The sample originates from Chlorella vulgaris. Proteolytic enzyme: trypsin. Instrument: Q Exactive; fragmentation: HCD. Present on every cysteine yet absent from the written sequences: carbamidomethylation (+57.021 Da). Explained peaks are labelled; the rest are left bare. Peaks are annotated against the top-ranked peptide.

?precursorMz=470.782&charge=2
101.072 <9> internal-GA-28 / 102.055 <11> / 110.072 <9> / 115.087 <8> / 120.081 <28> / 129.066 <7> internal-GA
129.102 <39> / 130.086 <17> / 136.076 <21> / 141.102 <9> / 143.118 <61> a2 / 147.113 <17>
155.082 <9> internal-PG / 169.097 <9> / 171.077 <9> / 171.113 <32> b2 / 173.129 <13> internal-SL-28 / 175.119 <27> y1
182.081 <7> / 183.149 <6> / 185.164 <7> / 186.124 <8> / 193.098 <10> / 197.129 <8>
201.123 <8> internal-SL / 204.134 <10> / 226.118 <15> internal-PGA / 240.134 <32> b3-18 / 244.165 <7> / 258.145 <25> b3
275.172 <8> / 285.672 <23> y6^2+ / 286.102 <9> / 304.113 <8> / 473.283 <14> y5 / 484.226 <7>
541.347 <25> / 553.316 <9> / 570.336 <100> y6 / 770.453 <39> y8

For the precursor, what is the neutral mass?
939.549 Da = 2 × (m/z − 1.00728).

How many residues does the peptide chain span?
10 residues long.

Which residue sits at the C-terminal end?
Arginine (R)

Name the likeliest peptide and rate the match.
AVSLPGAVAR
Est. probability: 0.99

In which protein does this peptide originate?
Antifreeze protein (D9Q98_007846, A0A9D4THN4), residues 103 to 112.

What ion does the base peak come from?
m/z 570.336 is due to y6, that is, the last 6 residues (PGAVAR), charge 1+.

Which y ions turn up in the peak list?
y1, y5, y6 and y8.